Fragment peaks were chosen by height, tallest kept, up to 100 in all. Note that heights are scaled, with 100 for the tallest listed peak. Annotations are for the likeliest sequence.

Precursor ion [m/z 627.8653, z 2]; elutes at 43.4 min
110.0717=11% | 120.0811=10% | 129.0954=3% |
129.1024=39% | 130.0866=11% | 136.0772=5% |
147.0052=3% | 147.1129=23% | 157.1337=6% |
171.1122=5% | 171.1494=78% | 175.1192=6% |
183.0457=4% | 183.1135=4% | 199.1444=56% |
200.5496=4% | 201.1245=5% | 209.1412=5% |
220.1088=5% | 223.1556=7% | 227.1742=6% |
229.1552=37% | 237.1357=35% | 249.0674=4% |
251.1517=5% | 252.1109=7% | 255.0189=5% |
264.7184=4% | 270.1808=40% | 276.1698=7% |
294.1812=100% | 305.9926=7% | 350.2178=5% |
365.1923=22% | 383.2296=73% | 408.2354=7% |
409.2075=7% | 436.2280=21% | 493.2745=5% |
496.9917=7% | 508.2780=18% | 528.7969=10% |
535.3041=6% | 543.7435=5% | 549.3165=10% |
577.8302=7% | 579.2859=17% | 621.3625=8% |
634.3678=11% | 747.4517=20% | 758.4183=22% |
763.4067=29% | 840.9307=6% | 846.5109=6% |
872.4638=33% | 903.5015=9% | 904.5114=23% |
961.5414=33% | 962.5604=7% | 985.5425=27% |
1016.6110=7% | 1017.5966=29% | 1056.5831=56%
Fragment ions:
147.1129: y1 +K
294.1812: y2 +F
409.2075: y3 +D
508.2780: y4 +V
621.3625: y5 +I
758.4183: y6 +H
872.4638: y7 +N
985.5425: y8 +I
493.2745: y8^2
1056.5831: y9 +A
528.7969: y9^2
199.1444: b2 +VV
270.1808: b3 +A
634.3678: b6 +INH
747.4517: b7 +I
846.5109: b8 +V
961.5414: b9 +D
129.1024: y1-H2O
130.0866: y1-NH3
276.1698: y2-H2O
171.1494: a2
171.1122: internal-VA
223.1556: internal-HI-CO
251.1517: internal-HI
252.1109: internal-NH
350.2178: internal-HIV
365.1923: internal-INH
436.2280: internal-AINH
110.0717: imm. H
120.0811: imm. F
Putative IDs:
- VVAINHIVDFK - 99%
Modified residues: none
Molecular formula: C59H95N15O15
Precursor mass error: +2.3 ppm
Explained intensity: 64%
Order taken from the database: none

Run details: Organism: Homo sapiens. For these spectra the fragmentation method was HCD.